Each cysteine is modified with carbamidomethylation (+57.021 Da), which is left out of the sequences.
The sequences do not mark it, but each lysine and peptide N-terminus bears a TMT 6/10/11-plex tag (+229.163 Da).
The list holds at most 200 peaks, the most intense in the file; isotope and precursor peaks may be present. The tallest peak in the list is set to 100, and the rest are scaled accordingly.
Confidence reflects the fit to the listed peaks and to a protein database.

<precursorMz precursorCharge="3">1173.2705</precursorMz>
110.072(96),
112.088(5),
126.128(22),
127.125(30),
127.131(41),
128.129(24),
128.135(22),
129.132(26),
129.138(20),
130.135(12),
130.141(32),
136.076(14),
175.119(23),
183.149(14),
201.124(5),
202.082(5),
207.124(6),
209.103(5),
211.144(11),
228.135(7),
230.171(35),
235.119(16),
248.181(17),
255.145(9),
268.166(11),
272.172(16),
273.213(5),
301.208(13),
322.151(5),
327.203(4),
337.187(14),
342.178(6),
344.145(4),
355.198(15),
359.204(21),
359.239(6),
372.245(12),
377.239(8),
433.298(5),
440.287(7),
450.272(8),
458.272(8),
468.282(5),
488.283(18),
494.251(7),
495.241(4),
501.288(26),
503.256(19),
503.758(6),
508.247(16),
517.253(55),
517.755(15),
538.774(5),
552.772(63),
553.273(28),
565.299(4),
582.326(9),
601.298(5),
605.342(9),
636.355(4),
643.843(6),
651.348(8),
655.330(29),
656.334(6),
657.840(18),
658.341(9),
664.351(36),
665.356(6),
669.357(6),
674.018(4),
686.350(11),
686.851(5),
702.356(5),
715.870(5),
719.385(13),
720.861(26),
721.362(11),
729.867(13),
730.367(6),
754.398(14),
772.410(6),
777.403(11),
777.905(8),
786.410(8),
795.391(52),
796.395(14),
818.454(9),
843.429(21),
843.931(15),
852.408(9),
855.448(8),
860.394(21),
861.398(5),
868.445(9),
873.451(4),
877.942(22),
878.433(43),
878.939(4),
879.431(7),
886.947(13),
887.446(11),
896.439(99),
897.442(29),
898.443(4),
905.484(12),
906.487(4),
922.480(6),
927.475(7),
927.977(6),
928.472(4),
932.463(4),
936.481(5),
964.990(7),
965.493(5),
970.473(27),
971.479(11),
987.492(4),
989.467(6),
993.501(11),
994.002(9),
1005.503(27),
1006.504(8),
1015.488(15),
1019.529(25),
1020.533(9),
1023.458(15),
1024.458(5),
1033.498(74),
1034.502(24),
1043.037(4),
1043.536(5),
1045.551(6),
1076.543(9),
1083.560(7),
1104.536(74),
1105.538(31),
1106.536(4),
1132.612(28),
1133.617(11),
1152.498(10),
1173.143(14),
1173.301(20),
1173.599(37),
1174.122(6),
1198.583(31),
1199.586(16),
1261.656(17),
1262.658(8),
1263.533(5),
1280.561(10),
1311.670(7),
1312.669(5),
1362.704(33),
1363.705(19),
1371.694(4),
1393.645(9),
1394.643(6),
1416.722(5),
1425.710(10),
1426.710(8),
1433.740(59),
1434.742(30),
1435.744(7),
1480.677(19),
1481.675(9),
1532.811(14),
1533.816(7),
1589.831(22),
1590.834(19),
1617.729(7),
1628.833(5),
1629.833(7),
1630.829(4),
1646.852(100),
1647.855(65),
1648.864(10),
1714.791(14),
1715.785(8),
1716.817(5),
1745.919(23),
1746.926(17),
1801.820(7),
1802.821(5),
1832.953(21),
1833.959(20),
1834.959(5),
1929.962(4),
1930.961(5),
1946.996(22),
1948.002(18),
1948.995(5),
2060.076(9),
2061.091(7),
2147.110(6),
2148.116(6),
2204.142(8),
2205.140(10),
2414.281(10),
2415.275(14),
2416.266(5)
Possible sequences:
1. AAEYMTHAPLGSLNSVGGVATEINSVNFVSPR | 0.99
Modifications: only the fixed ones
Molecular formula: C151[13C]4H246N41[15N]O49S
Calculated monoisotopic mass: 3516.7874 Da
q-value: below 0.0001
Precursor neutral mass: 3516.790 Da
Order not fixed by the main ion series: none
Fragment assignments:
| m/z | ion |
|---|---|
| 1646.852 | y(16) |
| 896.439 | b(6) |
| 110.072 | Imm-H |
| 1033.498 | b(7) |
| 1104.536 | b(8) |
| 1647.855 | y(16) 13C |
| 552.772 | b(8)^2 |
| 1433.740 | y(13) |
| 517.253 | b(7)^2 |
| 795.391 | b(5) |
| 878.433 | b(6)-H2O |
| 127.131 | tag reporter |
| 664.351 | b(4) |
| 230.171 | intact tag |
| 1362.704 | y(12) |
| 130.141 | tag reporter |
| 1105.538 | b(8) 13C |
| 127.125 | tag reporter |
| 1434.742 | y(13) 13C |
| 897.442 | b(6) 13C |
| 553.273 | b(8)^2 13C |
| 1132.612 | y(10) |
| 1005.503 | a(7) |
| 129.132 | tag reporter |
| 501.288 | b(3) |
| 720.861 | b(12)-H2O^2 |
| 1019.529 | y(9) |
| 1034.502 | b(7) 13C |
| 128.129 | tag reporter |
| 1745.919 | y(17) |
| 175.119 | y(1) |
| 128.135 | tag reporter |
| 877.942 | b(15)-H2O^2 |
| 1946.996 | y(19) |
| 1589.831 | y(15) |
| 126.128 | tag reporter |
| 843.429 | b(14)^2 |
| 359.204 | y(3) |
| 1832.953 | y(18) |
| 129.138 | tag reporter |
| 1833.959 | y(18) 13C |
| 1590.834 | y(15) 13C |
| 1363.705 | y(12) 13C |
| 657.840 | b(10)^2 |
| 1948.002 | y(19) 13C |
| 1746.926 | y(17) 13C |
| 1261.656 | y(11) |
| 272.172 | y(2) |
| 508.247 | b(7)-H2O^2 |
| 1015.488 | b(7)-H2O |
| 517.755 | b(7)^2 13C |
| 843.931 | b(14)^2 13C |
| 355.198 | PLGS internal |
| 2415.275 | y(24) 13C |
| 796.395 | b(5) 13C |
| 183.149 | PL-CO internal |
| 1532.811 | y(14) |
| 136.076 | Imm-Y |
| 729.867 | b(12)^2 |
| 301.208 | b(1) |
| 886.947 | b(15)^2 |
| 719.385 | y(6) |
| 130.135 | tag reporter |
| 905.484 | y(8) |
| 372.245 | b(2) |
| 887.446 | b(15)^2 13C |
| 1133.617 | y(10) 13C |
| 211.144 | PL internal |
| 777.403 | b(13)-H2O^2 |
| 686.350 | b(11)^2 |
| 268.166 | PLG internal |
| 721.362 | b(12)-H2O^2 13C |
| 993.501 | b(18)^2 |
| 1648.864 | y(16) 13C2 |
| 2205.140 | y(22) 13C |
| 2414.281 | y(24) |
| 658.341 | b(10)^2 13C |
| 605.342 | y(5) |
| 1020.533 | y(9) 13C |
| 1076.543 | a(8) |
| 582.326 | PLGSLN internal |
| 868.445 | a(6) |
| 994.002 | b(18)^2 13C |
| 255.145 | y(2)-NH3 |
| 818.454 | y(7) |
| 2060.076 | y(20) |
| 786.410 | b(13)^2 |
| 777.905 | b(13)-H2O^2 13C |
| 1262.658 | y(11) 13C |
| 458.272 | y(4) |
| 1006.504 | y(29)^3 |
| 2204.142 | y(22) |
| 879.431 | b(6)-H2O 13C |
| 228.135 | LN internal |
| 2061.091 | y(20) 13C |
| 1533.816 | y(14) 13C |
| 1629.833 | y(16)-NH3 |
| 964.990 | b(17)^2 |
| 1435.744 | y(13) 13C2 |
| 927.475 | b(16)-H2O^2 |
| 2148.116 | y(21) 13C |
| 927.977 | b(16)-H2O^2 13C |
| 665.356 | b(4) 13C |
| 342.178 | y(3)-NH3 |
| 730.367 | b(12)^2 13C |
| 2147.110 | y(21) |
| 601.298 | b(9)^2 |
| 273.213 | a(1) |
| 468.282 | PLGSL internal |
| 965.493 | b(17)^2 13C |
| 2416.266 | y(24) 13C2 |
| 202.082 | NS internal |
| 201.124 | SL internal |
| 112.088 | Imm-R-NH3 |
| 209.103 | HA internal |
| 702.356 | y(6)-NH3 |
| 1628.833 | y(16)-H2O |
| 1948.995 | y(19) 13C2 |
| 1043.536 | b(19)^2 13C |
| 1834.959 | y(18) 13C2 |
| 936.481 | b(16)^2 |
| 686.851 | b(11)^2 13C |
| 1416.722 | y(13)-NH3 |
| 1930.961 | y(19)-NH3 13C |
| 1043.037 | b(19)^2 |
| 906.487 | y(8) 13C |
| 1106.536 | b(8) 13C2 |
| 1371.694 | b(11) |
| 636.355 | a(4) |
| 1929.962 | y(19)-NH3 |
| 1630.829 | y(16)-NH3 13C |
| 928.472 | b(16)-H2O^2 13C2 |
| 898.443 | b(6) 13C2 |

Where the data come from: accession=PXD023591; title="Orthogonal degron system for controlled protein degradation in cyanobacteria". Sample: Synechococcus elongatus PCC 7942 = FACHB-805. Sample conditions: strain: PCC 7942; method: TMT labelling, nanoLC-MS/MS Q Exactive HF-X, HCD DDA; mixed conditions: uninduced, 2 h induced, 4 h induced degron system (3 replicates each). Digest: trypsin.